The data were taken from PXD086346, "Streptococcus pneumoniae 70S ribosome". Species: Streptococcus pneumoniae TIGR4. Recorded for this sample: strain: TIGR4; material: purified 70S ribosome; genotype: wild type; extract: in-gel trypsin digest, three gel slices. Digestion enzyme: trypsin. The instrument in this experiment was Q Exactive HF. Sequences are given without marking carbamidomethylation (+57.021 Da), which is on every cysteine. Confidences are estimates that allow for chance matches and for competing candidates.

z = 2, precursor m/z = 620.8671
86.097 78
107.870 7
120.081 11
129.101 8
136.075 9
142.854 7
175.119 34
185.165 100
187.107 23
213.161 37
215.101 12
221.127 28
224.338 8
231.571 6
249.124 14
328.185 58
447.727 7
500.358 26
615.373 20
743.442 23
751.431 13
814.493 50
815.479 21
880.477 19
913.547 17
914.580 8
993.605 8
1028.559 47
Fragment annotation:
y1: 175.119
y4: 500.358
y5: 615.373
y6: 743.442
y7: 814.493
y8: 913.547
y9: 1028.559
b2: 213.161
b3: 328.185
a2: 185.165
internal-VD-CO: 187.107
internal-VD: 215.101
imm. L/I: 86.097
Assignment: LVDVAQDVIIR, confident
Molecular formula: C55H97N15O17
Precursor mass error: +0.8 ppm
Bond coverage: 7 of 10
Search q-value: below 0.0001
Protein: DNA-directed RNA polymerase subunit beta' (rpoC, Q97NQ8)
Protein positions: 804-814
Measured neutral mass: 1239.720 Da
Residues whose order the peaks leave open: L1-V2, V8-I10